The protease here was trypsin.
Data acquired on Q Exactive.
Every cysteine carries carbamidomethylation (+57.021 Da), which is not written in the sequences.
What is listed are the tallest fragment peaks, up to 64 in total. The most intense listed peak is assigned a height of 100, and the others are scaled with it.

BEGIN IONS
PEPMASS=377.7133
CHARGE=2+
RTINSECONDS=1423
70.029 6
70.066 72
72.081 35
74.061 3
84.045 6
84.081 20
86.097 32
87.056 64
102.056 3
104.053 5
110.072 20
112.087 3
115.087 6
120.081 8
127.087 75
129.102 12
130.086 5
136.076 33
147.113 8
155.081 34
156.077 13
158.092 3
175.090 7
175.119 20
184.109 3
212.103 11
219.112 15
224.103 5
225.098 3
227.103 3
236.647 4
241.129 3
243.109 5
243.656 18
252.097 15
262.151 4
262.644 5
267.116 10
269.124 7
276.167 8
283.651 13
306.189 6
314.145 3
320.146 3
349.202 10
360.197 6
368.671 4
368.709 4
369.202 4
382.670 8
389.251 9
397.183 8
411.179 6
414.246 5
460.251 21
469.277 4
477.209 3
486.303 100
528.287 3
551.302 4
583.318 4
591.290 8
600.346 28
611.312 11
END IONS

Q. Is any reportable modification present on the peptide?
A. No, none to report.

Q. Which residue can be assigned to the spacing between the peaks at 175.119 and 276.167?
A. Here the gap is 101.048, a match for threonine (T) with its residue mass of 101.048.

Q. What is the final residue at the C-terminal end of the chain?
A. Arginine (R).

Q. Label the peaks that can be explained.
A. 175.119 y1 +R, 276.167 y2 +T, 389.251 y3 +L, 486.303 y4 +P, 243.656 y4++, 600.346 y5 +N, 349.202 y6++ +P, 155.081 b2 +GP, 269.124 b3 +N, 158.092 y1-NH3, 469.277 y4-NH3, 583.318 y5-NH3, 252.097 b3-NH3, 127.087 a2, 241.129 a3, 368.709 parent-H2O++, 369.202 parent-NH3++, 184.109 PN-CO internal, 212.103 PN internal, 70.066 immonium P, 74.061 immonium T, 86.097 immonium L/I, 87.056 immonium N, 112.087 immonium R-NH3

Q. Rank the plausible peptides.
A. GPNPLTR
Conf.: confident

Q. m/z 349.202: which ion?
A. m/z: 349.202 | Ion: y6++ | Description: the last 6 residues (PNPLTR), charge 2+

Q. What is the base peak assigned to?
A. mz=486.303; ion=y4; description=the last 4 residues (PLTR), charge 1+

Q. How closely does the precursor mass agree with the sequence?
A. Expected m/z 377.7139; deviation -1.7 ppm.